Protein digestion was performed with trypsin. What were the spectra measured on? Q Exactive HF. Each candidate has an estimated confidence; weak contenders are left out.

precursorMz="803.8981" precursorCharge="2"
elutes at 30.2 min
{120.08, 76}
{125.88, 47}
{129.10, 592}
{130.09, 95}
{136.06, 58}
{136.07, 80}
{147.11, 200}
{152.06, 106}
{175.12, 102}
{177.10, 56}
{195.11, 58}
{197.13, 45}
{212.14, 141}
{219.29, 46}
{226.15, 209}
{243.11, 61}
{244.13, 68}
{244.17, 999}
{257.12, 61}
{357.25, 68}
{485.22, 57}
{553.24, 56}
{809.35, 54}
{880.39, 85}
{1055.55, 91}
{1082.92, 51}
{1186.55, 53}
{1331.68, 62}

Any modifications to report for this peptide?
Yes, record oxidation on M2.

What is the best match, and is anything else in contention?
KM[Oxidation]FEEQANQQIPK [0.99]

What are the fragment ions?
120.08 [immonium F], 129.10 [y1-H2O], 130.09 [y1-NH3], 147.11 [y1], 212.14 [b2-CH4SO], 226.15 [y2-H2O], 243.11 [internal-NQ], 244.17 [y2], 257.12 [internal-QQ], 357.25 [y3], 553.24 [b9-NH3²⁺], 809.35 [b6], 880.39 [b7], 1055.55 [y9], 1186.55 [b10-CH4SO]